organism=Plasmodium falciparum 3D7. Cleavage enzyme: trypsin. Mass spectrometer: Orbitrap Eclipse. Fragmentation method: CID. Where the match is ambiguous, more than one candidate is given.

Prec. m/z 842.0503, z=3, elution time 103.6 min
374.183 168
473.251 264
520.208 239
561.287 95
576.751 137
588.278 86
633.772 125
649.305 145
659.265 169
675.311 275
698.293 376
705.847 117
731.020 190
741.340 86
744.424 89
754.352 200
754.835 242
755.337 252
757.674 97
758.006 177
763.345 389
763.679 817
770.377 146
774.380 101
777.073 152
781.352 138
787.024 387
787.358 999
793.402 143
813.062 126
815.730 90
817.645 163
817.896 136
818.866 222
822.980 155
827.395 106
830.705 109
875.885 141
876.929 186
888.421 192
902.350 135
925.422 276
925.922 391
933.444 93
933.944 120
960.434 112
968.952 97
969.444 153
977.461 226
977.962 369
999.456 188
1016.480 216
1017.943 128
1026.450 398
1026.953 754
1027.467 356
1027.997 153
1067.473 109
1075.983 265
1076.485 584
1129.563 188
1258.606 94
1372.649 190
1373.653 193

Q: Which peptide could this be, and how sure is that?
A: (+229.16)-S(+79.97)FDNEHLNEIQNVSDVHAF (high, 99%)

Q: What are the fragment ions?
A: 374.183 [y3], 473.251 [y4], 588.278 [y5], 675.311 [y6], 774.380 [y7], 888.421 [y8], 1016.480 [y9], 1129.563 [y10], 1258.606 [y11], 1372.649 [y12], 933.444 [y16²⁺], 659.265 [b3], 902.350 [b5], 520.208 [b6²⁺], 576.751 [b7²⁺], 633.772 [b8²⁺], 698.293 [b9²⁺], 754.835 [b10²⁺], 818.866 [b11²⁺], 875.885 [b12²⁺], 925.422 [b13²⁺], 1026.450 [b15²⁺], 1075.983 [b16²⁺], 999.456 [y9-NH3], 561.287 [b3-H3PO4], 649.305 [b9-H3PO4²⁺], 705.847 [b10-H3PO4²⁺], 977.461 [b15-H3PO4²⁺], 1017.943 [b15-NH3²⁺], 1067.473 [b16-NH3²⁺], 755.337 [b10²⁺ isotope], 925.922 [b13²⁺ isotope], 933.944 [y16²⁺ isotope], 977.962 [b15-H3PO4²⁺ isotope], 1026.953 [b15²⁺ isotope], 1076.485 [b16²⁺ isotope], 1373.653 [y12 isotope]

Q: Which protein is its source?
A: Rhoptry-associated membrane antigen (PF3D7_0707300, C0H4M0), residues 564 to 582.

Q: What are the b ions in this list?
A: b3, b5, b6, b7, b8, b9, b10, b11, b12, b13, b15 and b16.